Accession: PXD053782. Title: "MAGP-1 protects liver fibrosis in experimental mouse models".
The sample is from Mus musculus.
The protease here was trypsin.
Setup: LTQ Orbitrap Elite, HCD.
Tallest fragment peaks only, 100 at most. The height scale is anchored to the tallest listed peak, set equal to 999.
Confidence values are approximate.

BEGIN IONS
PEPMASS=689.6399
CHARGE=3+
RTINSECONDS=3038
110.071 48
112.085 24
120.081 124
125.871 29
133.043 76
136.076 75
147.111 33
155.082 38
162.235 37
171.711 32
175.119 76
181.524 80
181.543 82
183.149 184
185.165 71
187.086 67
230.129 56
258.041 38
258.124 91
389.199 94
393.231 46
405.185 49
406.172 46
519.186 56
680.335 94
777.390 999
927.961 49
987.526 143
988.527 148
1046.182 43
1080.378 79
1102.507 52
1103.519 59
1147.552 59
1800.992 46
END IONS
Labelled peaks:
  175.119 y1 +R
  680.335 y6
  777.390 y7 +P
  389.199 y7++
  987.526 y9 +PL
  1147.552 y10 +C[+57.0215]
  258.124 b2 +AW
  1080.378 b9
  230.129 a2
  155.082 PG internal
  519.186 TC[+57.0215]EQ internal
  120.081 imm F
  133.043 imm C(cam)
  988.527 y9 iso1
Top hit: AWGSTC[+57.0215]EQC[+57.0215]PLPGTEAFR
Estimated probability: 0.90
Alternative assignments: none
Molecular formula: C88H131N25O29S2 | Error: -0.4 ppm | Cleavages seen: 6 of 17 | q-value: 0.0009 | Source protein: Latent-transforming growth factor beta-binding protein 2 (Ltbp2, O08999) | Protein positions: 691-708 | Neutral mass: 2065.898 Da | Residues whose order the peaks leave open: A1-W2, G3-Q8, P10-L11, G13-F17